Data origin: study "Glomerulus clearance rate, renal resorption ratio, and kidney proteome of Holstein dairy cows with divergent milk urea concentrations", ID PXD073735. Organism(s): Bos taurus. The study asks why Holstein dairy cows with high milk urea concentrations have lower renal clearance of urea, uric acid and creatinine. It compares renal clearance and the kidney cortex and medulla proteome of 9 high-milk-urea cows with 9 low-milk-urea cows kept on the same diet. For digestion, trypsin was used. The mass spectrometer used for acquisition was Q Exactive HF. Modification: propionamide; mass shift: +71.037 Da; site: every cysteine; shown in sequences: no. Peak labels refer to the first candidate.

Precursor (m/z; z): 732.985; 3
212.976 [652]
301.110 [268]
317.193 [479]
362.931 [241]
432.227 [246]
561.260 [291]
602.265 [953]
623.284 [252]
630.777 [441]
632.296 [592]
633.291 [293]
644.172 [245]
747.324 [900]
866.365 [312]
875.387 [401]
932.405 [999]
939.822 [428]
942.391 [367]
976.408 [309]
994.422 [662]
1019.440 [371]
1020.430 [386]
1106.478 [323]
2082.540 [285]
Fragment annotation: 317.193 y3+, 561.260 y5+, 602.265 y12++, 623.284 b7+, 630.777 y13++, 632.296 y6+, 747.324 y7+, 866.365 b10+, 875.387 y8+, 932.405 y9+, 976.408 b12-H2O+, 994.422 b12+, 1019.440 y10+, 1106.478 y11+
Sequence: GPQGPGEGADAGPSSGQDAEDAAR
Confidence: high, 99%
Modifications: none
Matched intensity: 68%
Cleavages seen: 12 of 23
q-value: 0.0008
Source protein: Epiplakin 1 (EPPK1, A0A3Q1LMV9)
Organism: Bos taurus
Neutral mass: 2195.933 Da